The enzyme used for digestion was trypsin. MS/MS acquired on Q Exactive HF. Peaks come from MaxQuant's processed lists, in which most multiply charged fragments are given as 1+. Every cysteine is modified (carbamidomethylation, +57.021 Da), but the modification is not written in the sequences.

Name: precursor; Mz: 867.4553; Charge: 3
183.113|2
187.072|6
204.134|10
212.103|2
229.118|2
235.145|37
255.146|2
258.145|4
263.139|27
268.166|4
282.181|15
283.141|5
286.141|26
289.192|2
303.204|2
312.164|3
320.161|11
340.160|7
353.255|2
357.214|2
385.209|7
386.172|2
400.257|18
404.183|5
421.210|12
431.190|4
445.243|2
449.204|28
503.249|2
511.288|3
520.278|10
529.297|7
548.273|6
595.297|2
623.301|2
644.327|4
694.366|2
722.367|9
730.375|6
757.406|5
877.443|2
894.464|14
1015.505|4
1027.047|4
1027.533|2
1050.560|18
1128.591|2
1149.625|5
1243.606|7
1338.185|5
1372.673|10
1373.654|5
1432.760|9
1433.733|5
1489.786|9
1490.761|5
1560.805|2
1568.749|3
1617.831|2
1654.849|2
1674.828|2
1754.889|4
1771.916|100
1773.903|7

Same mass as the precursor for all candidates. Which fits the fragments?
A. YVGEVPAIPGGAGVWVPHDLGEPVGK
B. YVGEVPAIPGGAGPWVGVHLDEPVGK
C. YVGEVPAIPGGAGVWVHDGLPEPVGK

(B)

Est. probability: 0.99
Labelled peaks: 187.07 (int(GE)) | 204.13 (y2) | 212.10 (int(PGG)) | 229.12 (int(EV)) | 235.15 (a2) | 263.14 (b2) | 268.17 (int(VPA)) | 282.18 (int(PAI)) | 283.14 (int(PGGA)) | 286.14 (int(VGE)) | 303.20 (y3) | 320.16 (b3) | 340.16 (int(PGGAG)) | 385.21 (int(VGEV)) | 400.26 (y4) | 421.21 (a4) | 431.19 (b4-18) | 449.20 (b4) | 511.29 (y5-18) | 520.28 (a5) | 529.30 (y5) | 548.27 (b5) | 644.33 (y6) | 757.41 (y7) | 877.44 (y8-17) | 894.46 (y8) | 1027.05 (y21(2+)) | 1027.53 (b21-18(2+)) | 1050.56 (y10) | 1149.63 (y11) | 1432.76 (y13) | 1433.73 (b15-18) | 1489.79 (y14) | 1560.81 (y15) | 1617.83 (y16) | 1754.89 (y18-17) | 1771.92 (y18)